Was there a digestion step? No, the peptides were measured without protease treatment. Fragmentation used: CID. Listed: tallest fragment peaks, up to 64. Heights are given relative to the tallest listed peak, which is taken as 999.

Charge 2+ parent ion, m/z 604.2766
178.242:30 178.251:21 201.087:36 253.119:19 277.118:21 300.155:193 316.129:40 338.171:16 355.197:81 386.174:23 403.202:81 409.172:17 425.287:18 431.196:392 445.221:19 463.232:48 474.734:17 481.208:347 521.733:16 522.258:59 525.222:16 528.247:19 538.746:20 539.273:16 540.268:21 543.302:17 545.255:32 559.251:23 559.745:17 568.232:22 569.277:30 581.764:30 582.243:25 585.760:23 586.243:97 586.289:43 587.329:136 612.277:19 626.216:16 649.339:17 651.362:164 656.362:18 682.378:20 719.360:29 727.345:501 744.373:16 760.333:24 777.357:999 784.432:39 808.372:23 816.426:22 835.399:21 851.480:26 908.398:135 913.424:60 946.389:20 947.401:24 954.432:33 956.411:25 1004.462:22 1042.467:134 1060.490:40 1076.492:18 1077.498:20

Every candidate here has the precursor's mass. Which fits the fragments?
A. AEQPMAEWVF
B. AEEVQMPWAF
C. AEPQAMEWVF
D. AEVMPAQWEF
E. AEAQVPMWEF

AEVMPAQWEF, listed as D.

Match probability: 99%
Peaks accounted for:
201.087: b2
277.118: y2-H2O
300.155: b3
316.129: internal-WE
403.202: a4
431.196: b4
481.208: y3
528.247: b5
612.277: internal-PAQWE
727.345: b7
760.333: y6-NH3
777.357: y6
908.398: y7
913.424: b8
1042.467: b9